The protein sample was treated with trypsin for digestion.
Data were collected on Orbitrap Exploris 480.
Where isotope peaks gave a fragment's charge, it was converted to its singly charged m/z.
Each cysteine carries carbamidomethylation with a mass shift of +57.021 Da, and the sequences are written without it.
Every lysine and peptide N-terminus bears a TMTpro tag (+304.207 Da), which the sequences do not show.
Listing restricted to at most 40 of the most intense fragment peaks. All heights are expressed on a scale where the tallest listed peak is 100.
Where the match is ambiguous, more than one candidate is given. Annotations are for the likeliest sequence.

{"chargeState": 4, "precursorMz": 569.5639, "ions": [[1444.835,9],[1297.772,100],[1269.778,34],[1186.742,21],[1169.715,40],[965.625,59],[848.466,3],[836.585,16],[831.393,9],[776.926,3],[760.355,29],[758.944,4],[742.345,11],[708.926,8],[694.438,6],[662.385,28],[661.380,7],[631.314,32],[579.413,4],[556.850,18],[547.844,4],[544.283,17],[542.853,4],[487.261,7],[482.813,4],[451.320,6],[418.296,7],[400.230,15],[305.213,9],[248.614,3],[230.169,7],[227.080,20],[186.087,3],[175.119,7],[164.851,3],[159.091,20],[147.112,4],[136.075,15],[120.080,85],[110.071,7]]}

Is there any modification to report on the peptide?
Modifications to report: none.

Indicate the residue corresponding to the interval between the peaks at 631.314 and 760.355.
Observed difference: 129.041. Matching residue: glutamate (E). Residue mass: 129.043.

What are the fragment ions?
175.119: y(1) +R
400.230: y(4) +GPA
487.261: y(5) +S
544.283: y(6) +G
631.314: y(7) +S
760.355: y(8) +E
831.393: y(9) +A
836.585: b(2) +KV
965.625: b(3) +E
556.850: b(4)++ +F
1169.715: b(5) +G
1297.772: b(6) +Q
1444.835: b(7) +F
742.345: y(8)-H2O
547.844: b(4)-H2O++
1269.778: a(6)
186.087: int GQ
120.080: imm F
305.213: whole tag

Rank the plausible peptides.
KVEFGQFAESGSGPAR - 99%